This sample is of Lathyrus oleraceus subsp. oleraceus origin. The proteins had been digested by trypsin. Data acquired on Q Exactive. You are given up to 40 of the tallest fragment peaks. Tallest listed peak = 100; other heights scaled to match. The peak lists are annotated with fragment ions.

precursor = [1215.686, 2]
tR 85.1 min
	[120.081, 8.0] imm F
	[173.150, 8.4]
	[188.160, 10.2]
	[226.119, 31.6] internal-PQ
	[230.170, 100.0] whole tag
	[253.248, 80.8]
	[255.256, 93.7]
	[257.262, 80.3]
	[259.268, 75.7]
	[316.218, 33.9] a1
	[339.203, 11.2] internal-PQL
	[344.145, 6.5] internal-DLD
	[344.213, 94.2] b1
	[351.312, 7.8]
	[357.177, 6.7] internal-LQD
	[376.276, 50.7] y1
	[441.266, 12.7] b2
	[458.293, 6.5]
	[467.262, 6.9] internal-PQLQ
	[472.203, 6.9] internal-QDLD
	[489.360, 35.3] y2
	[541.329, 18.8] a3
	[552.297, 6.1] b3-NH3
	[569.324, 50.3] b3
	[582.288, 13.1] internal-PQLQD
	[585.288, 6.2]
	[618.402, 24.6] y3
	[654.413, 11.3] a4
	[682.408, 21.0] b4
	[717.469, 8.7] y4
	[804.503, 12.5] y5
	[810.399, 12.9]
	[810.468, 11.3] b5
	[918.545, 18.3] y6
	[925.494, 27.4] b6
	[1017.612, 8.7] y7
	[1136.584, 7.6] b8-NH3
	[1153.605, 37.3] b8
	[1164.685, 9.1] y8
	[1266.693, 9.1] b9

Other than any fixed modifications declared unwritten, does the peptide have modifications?
Yes - a TMT 6/10/11-plex tag on the N-terminus and a TMT 6/10/11-plex tag on K17.

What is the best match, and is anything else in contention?
(+229.16)-NPQLQDLDIFVNSVEIK(+229.16)
Posterior probability: 99%

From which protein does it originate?
Vicilin (P13918, Pisum sativum), residues 278 to 294; number of other genes with the same peptide: 4.

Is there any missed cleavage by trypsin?
Count: 0.

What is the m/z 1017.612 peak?
Ion: y7. m/z: 1017.612. Corresponds to the last 7 residues (VNSVEIK), charge 1+.